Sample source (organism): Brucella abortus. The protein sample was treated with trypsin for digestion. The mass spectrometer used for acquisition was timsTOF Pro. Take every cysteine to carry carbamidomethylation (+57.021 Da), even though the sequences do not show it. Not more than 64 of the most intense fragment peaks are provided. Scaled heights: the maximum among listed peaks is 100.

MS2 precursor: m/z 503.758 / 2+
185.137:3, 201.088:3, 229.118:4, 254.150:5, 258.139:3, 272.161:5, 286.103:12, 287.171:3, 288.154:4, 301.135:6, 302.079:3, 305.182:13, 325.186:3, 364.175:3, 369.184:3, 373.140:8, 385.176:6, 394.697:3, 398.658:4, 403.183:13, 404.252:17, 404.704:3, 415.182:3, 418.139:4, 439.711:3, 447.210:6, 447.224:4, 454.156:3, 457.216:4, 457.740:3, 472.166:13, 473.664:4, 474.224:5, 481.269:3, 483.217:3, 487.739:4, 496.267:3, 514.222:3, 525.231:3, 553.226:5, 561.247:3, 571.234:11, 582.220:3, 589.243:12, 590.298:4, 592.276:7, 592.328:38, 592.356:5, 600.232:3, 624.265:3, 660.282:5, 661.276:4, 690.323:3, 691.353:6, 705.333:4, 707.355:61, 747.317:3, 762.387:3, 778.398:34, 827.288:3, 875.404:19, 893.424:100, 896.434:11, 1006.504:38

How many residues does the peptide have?
10 residues.

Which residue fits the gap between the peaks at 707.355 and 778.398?
A difference of 71.043 is observed; it matches alanine (A), residue mass 71.037.

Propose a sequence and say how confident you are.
{"LN(deam)ADSTVASK": "99%"}

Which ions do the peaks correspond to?
229.118: b2; 272.161: a3; 287.171: y3-H2O; 288.154: y3-NH3; 305.182: y3; 403.183: internal DSTV; 404.252: y4; 415.182: b4; 447.210: y9^2+; 592.328: y6; 690.323: y7-NH3; 707.355: y7; 778.398: y8; 875.404: y9-H2O; 893.424: y9; 1006.504: parent

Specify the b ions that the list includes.
b2 and b4.